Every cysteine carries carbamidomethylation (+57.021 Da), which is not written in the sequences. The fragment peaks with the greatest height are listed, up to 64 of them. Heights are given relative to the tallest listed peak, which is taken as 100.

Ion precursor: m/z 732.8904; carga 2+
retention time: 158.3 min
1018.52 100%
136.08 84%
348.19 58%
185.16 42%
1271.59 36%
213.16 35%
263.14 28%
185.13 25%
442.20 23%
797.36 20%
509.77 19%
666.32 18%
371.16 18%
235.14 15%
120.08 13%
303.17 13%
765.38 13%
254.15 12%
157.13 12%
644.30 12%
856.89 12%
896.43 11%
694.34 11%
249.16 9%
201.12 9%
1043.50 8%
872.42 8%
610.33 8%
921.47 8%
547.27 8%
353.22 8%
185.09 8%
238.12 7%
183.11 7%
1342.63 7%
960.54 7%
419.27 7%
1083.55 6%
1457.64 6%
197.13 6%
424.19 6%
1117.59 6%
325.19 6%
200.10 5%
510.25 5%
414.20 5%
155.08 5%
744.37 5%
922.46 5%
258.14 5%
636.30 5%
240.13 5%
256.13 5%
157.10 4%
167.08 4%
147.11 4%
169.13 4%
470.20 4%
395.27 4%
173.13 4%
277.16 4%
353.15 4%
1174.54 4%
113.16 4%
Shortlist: {"ALYVPGVAFGDIDK": "99%"}
PTMs: none
Elemental formula: C69H105N15O20
Calculated mass: 1463.7660 Da
Precursor error: +0.1 ppm
Cleavages seen: 8 of 13
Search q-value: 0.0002
Neutral mass: 1463.766 Da
Interpreted peaks:
y1: 147.11
y5: 547.27
y6: 694.34
y7: 765.38
y9: 921.47
y10: 1018.52
y10++: 509.77
y11: 1117.59
b2: 185.13
b3: 348.19
a2: 157.13
internal PG: 155.08
internal GV: 157.10
internal VP-CO: 169.13
internal VP: 197.13
internal YV-CO: 235.14
internal LY-CO: 249.16
internal VPG: 254.15
internal YV: 263.14
internal LY: 277.16
internal PGVA: 325.19
internal VPGV: 353.22
Imm-F: 120.08
Imm-Y: 136.08

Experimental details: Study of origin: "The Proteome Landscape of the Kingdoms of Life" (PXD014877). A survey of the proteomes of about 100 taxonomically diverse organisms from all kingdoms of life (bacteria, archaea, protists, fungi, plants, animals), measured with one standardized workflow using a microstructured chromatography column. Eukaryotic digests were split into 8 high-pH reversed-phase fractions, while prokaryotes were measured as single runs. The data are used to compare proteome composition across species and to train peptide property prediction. Sample details: organism: Gallus gallus; fraction: high-pH fraction 7. The proteins were cleaved with trypsin. Precursors were fragmented using HCD; instrument: Q Exactive.